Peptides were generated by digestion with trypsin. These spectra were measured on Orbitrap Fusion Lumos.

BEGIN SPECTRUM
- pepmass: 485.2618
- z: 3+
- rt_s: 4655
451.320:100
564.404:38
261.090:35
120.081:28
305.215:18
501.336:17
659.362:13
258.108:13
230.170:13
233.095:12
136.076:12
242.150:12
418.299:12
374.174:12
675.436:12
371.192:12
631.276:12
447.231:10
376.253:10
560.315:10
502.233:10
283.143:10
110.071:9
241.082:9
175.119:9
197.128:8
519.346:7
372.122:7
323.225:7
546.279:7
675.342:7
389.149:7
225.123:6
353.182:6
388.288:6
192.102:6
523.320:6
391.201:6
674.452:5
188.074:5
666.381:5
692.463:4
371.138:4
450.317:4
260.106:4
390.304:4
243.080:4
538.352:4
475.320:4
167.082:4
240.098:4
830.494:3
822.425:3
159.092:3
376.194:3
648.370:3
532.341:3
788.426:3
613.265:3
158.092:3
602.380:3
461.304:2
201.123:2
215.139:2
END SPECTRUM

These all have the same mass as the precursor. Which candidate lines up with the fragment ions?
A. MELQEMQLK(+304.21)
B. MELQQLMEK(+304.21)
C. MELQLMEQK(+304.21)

The peptide is MELQEMQLK(+304.21) (A). Matched b and y ions stand at 7 for A, 4 for B and 4 for C.

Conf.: high, 99%
Fragment assignments:
233.095 → a2
243.080 → b2-H2O
261.090 → b2
305.215 → cleaved tag
353.182 → internal ELQ-H2O
371.138 → internal QEM-H2O
371.192 → internal ELQ
374.174 → b3
389.149 → internal QEM
451.320 → y1
502.233 → b4
564.404 → y2
613.265 → b5-H2O
631.276 → b5
674.452 → y3-H2O
675.436 → y3-NH3
692.463 → y3